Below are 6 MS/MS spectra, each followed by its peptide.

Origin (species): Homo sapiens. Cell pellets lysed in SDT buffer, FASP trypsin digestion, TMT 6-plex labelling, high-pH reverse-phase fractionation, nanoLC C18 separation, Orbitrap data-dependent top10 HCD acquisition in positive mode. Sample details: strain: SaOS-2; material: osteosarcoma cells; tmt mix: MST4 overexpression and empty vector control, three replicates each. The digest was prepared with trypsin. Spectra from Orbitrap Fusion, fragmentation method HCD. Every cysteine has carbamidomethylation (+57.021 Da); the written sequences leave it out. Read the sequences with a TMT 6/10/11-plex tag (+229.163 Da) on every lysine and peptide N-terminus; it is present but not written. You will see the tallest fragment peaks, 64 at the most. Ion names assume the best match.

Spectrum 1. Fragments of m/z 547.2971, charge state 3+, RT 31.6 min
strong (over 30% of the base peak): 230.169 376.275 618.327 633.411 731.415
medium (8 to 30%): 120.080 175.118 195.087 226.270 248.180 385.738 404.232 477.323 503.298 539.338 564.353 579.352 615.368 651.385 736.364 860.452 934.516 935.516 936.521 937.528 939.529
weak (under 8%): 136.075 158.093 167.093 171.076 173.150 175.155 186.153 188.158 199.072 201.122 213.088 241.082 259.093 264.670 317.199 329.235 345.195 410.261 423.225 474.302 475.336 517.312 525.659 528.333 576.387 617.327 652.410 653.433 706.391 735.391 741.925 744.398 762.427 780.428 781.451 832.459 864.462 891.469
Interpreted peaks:
376.275 y1 +K
477.323 y2 +T
564.353 y3 +S
651.385 y4 +S
780.428 y5 +E
317.199 b1 +S
404.232 b2 +S
503.298 b3 +V
618.327 b4 +D
731.415 b5 +L
860.452 b6 +E
832.459 a6
230.169 intact tag
Proposed peptides:
  SSVDLEESSTK [99%]

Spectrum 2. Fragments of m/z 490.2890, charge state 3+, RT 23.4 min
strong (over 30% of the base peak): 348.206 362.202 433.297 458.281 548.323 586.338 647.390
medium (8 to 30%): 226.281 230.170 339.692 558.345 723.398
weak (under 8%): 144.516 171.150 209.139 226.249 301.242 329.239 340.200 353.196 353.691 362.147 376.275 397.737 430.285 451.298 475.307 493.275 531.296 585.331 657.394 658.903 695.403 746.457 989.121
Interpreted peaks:
376.275 y1 +K
433.297 y2 +G
548.323 y3 +D
647.390 y4 +V
746.457 y5 +V
329.239 b1 +V
458.281 b2 +E
586.338 b3 +Q
723.398 b4 +H
362.202 b4 2+
531.296 y3-NH3
353.196 b4-H2O 2+
353.691 b4-NH3 2+
301.242 a1
430.285 a2
558.345 a3
695.403 a4
230.170 intact tag
Proposed peptides:
  VEQHVVDGK [99%]

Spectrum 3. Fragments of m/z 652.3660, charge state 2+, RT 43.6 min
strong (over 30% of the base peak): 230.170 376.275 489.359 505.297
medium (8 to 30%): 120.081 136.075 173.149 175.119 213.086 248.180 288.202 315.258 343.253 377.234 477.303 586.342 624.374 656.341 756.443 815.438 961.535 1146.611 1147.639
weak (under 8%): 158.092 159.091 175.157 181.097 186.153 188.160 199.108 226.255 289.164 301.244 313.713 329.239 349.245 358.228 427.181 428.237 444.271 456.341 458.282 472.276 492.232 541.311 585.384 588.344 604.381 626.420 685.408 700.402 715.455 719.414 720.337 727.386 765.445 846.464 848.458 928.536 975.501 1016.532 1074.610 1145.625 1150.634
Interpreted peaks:
175.119 y1 +R
288.202 y2 +L
846.464 y7
975.501 y8 +E
329.239 b1 +V
458.282 b2 +E
586.342 b3 +Q
685.408 b4 +V
756.443 b5 +A
1016.532 b7 +ME
158.092 y1-NH3
301.244 a1
230.170 intact tag
Proposed peptides:
  VEQVAMELR [90%]

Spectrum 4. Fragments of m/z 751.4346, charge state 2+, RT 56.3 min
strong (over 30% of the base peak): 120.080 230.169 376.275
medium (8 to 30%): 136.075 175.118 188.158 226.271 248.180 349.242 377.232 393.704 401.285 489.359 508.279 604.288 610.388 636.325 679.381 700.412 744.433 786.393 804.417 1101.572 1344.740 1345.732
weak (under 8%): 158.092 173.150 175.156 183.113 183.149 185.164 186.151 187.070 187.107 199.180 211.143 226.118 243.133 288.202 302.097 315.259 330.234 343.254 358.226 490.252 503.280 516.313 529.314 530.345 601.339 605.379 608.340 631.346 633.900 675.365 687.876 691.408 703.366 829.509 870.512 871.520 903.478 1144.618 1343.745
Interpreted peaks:
175.118 y1 +R
288.202 y2 +I
401.285 y3 +L
516.313 y4 +D
871.520 y7 +LLE
1144.618 y9 +CL
358.226 b1 +Q
631.346 b3 +CL
744.433 b4 +L
1101.572 b7 +LED
158.092 y1-NH3
330.234 a1
230.169 intact tag
Proposed peptides:
  QCLLLEDLIR [99%]

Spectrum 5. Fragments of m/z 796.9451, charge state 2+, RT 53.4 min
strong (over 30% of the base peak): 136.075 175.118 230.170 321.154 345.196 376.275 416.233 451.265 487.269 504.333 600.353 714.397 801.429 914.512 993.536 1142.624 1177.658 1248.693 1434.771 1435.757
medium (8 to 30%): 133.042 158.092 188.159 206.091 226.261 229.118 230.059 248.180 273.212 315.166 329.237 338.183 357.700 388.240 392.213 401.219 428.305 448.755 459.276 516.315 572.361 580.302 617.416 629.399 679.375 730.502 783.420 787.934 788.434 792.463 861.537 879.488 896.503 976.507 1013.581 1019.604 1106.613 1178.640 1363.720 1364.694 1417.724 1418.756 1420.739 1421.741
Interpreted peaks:
175.118 y1 +R
338.183 y2 +Y
451.265 y3 +I
580.302 y4 +E
679.375 y5 +V
792.463 y6 +L
879.488 y7 +S
993.536 y8 +N
1106.613 y9 +I
1177.658 y10 +A
1248.693 y11 +A
345.196 b1 +D
416.233 b2 +A
487.269 b3 +A
600.353 b4 +I
714.397 b5 +N
801.429 b6 +S
914.512 b7 +L
1013.581 b8 +V
1142.624 b9 +E
1418.756 b11 +IY
158.092 y1-NH3
321.154 y2-NH3
976.507 y8-NH3
783.420 b6-H2O
896.503 b7-H2O
388.240 a2
459.276 a3
572.361 a4
787.934 precursor-H2O 2+
788.434 precursor-NH3 2+
229.118 int VE
315.166 int INS
136.075 immonium Y
230.170 intact tag
Proposed peptides:
  DAAINSLVEIYR [99%]

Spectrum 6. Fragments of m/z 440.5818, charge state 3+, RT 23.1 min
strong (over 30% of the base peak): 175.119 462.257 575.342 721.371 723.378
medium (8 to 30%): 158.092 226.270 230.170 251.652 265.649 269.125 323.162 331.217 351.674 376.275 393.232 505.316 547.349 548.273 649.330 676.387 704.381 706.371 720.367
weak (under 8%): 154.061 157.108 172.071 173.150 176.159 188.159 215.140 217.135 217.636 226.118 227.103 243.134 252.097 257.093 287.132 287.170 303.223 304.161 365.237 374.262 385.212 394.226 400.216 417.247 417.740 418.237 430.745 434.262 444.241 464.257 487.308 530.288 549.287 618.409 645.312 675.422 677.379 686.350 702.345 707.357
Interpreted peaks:
376.275 y1 +K
505.316 y2 +E
675.422 y4 +GI
464.257 y6 2+ +HD
393.232 b1 +Y
530.288 b2 +H
265.649 b2 2+
645.312 b3 +D
323.162 b3 2+
702.345 b4 +G
351.674 b4 2+
487.308 y2-H2O
365.237 a1
230.170 intact tag
Proposed peptides:
  YHDGIEK [90%]